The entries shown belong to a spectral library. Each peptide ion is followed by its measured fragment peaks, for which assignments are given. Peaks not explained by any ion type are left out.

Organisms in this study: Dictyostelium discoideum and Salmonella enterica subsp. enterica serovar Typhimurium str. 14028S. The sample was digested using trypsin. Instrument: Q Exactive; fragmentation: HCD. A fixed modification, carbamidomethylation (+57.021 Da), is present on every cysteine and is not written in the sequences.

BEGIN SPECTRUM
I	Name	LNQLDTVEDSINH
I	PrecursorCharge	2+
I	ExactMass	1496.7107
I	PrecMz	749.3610
# m/z|abundance|annotation
228.133|100|b2
356.193|64|b3
101.071|33|immonium Q
270.119|28|y2
1142.513|26|y10
1029.430|25|y9
156.077|21|y1
585.261|20|y5
110.071|16|immonium H
END SPECTRUM
Probability correct: 0.99

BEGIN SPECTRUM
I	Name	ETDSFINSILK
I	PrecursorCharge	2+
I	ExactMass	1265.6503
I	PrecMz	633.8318
# m/z|abundance|annotation
120.080|100|immonium F
687.444|98|y6
147.113|87|y1
574.354|85|y5
834.502|81|y7
129.102|64|y1-H2O
1036.550|61|y9
260.197|31|y2
415.144|31|b4-H2O
213.086|28|b2-H2O
130.085|25|y1-NH3
921.526|21|y8
203.103|19|a2
102.055|19|a1
460.309|17|y4
328.112|15|b3-H2O
315.164|14|int(INS)
END SPECTRUM
Probability correct: 0.99

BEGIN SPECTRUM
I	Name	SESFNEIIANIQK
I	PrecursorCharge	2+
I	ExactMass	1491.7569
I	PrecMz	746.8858
# m/z|abundance|annotation
686.418|100|y6
573.334|88|y5
217.081|85|b2
799.500|65|y7
120.080|63|immonium F
189.086|61|a2
286.102|59|b3-H2O
1042.587|53|y9
502.297|43|y4
357.175|37|int(NEI)
275.169|36|y2
928.543|36|y8
207.112|36|int(SF-CO)
147.112|36|y1
129.102|35|y1-H2O
244.092|33|int(NE)
304.112|31|b3
258.144|31|y2-NH3
130.086|24|y1-NH3
388.254|22|y3
102.055|19|immonium E
257.161|16|y2-H2O
349.150|15|int(SFN)
412.252|10|int(IIAN)
235.106|10|int(SF)
242.149|9|int(IQ)
299.171|9|int(IAN)
433.167|9|b4-H2O
243.133|8|int(EI)
548.195|8|b5-NH3
478.192|8|int(ESFN)
694.261|8|b6
228.133|7|int(NI)
199.070|7|b2-H2O
200.139|7|int(NI-CO)
216.097|7|int(NE-CO)
226.082|7|int(NE-H2O)
339.164|7|int(NEI-H2O)
END SPECTRUM
Probability correct: 0.99

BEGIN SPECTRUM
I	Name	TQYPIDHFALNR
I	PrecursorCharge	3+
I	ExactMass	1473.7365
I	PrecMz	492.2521
# m/z|abundance|annotation
120.080|100|immonium F
541.788|92|y9++
136.075|65|immonium Y
175.118|63|y1
230.112|63|b2
872.433|47|y7
757.408|43|y6
620.352|39|y5
473.283|38|y4
110.071|36|immonium H
623.318|30|y10++
101.071|28|immonium Q
326.170|22|int(PID)
379.207|19|y6++
985.514|18|y8
436.720|14|y7++
212.102|13|b2-H2O
402.243|11|y3
532.782|11|y9-H2O++
158.093|10|y1-NH3
614.803|10|y10-NH3++
700.326|9|b6-H2O
289.161|9|y2
END SPECTRUM
Probability correct: 0.99

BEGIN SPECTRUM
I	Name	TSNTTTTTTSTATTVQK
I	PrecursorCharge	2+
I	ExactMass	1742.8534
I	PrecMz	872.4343
# m/z|abundance|annotation
1239.636|100|y12
1138.592|83|y11
1037.543|71|y10
936.496|58|y9
835.446|45|y8
1340.691|44|y13
487.211|38|b5-H2O
258.144|36|y2-NH3
275.171|35|y2
374.239|33|y3
576.333|33|y5
216.097|33|int(NT)
303.131|31|b3
475.285|31|y4
404.175|29|b4
386.168|27|b4-H2O
748.410|27|y7
647.369|24|y6
285.119|21|b3-H2O
188.103|21|int(NT-CO)
189.087|20|b2
588.256|17|b6-H2O
198.087|17|int(NT-H2O)
257.161|16|y2-H2O
147.113|15|y1
161.092|10|a2
1441.715|8|y14
171.076|8|b2-H2O
606.273|7|b6
129.102|7|y1-H2O
689.308|6|b7-H2O
130.086|6|y1-NH3
END SPECTRUM
Probability correct: 0.99

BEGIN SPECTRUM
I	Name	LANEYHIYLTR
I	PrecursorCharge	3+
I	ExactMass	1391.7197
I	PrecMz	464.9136
# m/z|abundance|annotation
552.312|100|y4
665.395|98|y5
157.133|94|a2
802.453|80|y6
401.730|59|y6++
640.323|55|y10++
110.071|53|immonium H
604.804|39|y9++
185.128|37|b2
965.516|35|y7
175.118|31|y1
244.092|28|int(NE)
483.262|28|y7++
186.087|25|int(AN)
136.075|24|immonium Y
389.249|23|y3
301.128|22|int(YH)
315.129|21|int(ANE)
538.778|19|y8-H2O++
596.292|18|y9-NH3++
216.097|16|int(NE-CO)
276.166|15|y2
631.810|11|y10-NH3++
544.212|11|int(NEYH)
223.154|11|int(HI-CO)
251.149|10|int(HI)
407.154|10|int(NEY)
547.782|10|y8++
226.081|9|int(NE-H2O)
259.139|9|y2-NH3
1094.560|9|y8
414.212|9|int(YHI)
728.332|8|b6
412.160|8|int(EYH-H2O)
158.092|7|y1-NH3
430.170|7|int(EYH)
273.133|7|int(YH-CO)
102.055|6|immonium E
631.317|4|y10-H2O++
END SPECTRUM
Probability correct: 0.99